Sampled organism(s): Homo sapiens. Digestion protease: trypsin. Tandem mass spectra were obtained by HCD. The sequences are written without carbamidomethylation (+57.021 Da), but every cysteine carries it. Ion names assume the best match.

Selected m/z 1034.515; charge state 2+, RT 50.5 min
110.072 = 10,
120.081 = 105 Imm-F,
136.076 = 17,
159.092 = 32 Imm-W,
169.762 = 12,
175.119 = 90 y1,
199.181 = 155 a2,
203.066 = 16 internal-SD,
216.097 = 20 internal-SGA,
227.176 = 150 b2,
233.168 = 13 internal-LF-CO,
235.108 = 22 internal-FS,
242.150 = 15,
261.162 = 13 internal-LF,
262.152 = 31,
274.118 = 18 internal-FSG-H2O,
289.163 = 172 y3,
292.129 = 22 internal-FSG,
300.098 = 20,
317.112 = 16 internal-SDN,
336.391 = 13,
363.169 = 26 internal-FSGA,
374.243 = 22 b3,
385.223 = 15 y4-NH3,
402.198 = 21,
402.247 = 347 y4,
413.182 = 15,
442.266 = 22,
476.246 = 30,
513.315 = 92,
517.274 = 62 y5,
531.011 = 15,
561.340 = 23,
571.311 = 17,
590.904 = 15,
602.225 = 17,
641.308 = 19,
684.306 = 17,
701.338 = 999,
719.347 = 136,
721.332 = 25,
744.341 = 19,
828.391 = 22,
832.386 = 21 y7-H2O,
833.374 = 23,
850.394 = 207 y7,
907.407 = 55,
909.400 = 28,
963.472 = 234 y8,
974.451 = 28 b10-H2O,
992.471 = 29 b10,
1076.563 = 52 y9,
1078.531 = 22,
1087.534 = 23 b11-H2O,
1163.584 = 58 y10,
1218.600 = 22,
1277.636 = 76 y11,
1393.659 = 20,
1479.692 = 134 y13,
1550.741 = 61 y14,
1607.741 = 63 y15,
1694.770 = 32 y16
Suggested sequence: LLFSGASDNSIIM(+15.99)WDIGGR
Est. probability: 0.75
Other contenders: LLFSGASDNSIIMW(+15.99)DIGGR (confidence 0.25)
Positional isomers that this scan does not fully resolve.
Taxon: Homo sapiens